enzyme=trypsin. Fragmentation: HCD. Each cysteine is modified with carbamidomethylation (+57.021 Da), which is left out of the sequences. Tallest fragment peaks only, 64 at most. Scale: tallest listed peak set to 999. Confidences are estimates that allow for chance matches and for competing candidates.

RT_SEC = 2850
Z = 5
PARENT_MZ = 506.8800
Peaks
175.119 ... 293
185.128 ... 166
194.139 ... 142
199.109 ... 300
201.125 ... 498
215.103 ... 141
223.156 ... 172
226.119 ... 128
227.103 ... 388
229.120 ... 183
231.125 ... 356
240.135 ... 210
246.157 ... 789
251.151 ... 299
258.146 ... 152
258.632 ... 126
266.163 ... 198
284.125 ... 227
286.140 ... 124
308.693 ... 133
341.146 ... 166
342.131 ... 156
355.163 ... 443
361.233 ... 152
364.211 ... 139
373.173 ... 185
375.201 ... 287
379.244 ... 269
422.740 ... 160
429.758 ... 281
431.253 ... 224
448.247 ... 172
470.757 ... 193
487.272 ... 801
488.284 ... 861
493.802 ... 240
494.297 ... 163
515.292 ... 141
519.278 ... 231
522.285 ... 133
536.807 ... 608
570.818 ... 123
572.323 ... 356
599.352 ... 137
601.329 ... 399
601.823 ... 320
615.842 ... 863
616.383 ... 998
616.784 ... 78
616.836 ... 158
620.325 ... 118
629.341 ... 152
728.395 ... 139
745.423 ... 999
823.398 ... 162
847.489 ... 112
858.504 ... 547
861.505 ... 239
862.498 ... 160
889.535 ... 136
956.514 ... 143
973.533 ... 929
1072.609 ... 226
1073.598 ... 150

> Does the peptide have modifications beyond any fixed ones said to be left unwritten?
No, nothing to report.

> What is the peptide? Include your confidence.
KHLKPEQPADGVSAVDLEKLEAR
Chance of being right: 0.99

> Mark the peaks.
745.423 y6, 616.383 y5, 973.533 y8, 615.842 y11²⁺, 488.284 y4, 487.272 y8²⁺, 246.157 y2, 536.807 y9²⁺, 858.504 y7, 201.125 DL-CO internal, 355.163 PEQ internal, 601.329 b11²⁺, 227.103 PE internal, 572.323 y10²⁺, 199.109 PE-CO internal, 251.151 HL internal, 175.119 y1, 375.201 y3, 429.758 y7²⁺, 379.244 b3, 861.505 b7, 284.125 PAD internal, 1072.609 y9, 431.253 b7²⁺, 240.135 EK-H2O internal, 266.163 b2, 373.173 SAVD internal, 229.120 DL internal, 223.156 HL-CO internal, 341.146 PADG internal, 422.740 b7-NH3²⁺, 258.146 EK internal, 361.233 b3-H2O, 956.514 y8-NH3, 215.103 VD internal, 515.292 b9²⁺, 728.395 y6-NH3, 364.211 y6-H2O²⁺, 599.352 y5-NH3, 308.693 y5²⁺, 226.119 QP internal, 286.140 AVD internal

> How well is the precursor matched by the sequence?
The mass error is +3.4 ppm, as the calculated m/z is 506.8783.

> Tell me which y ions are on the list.
y1, y2, y3, y4, y5, y6, y7, y8, y9, y10 and y11.

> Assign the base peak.
You are looking at y6 at m/z 745.423, which corresponds to the last 6 residues (EKLEAR), charge 1+.

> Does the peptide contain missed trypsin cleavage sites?
2: after K1 and K19.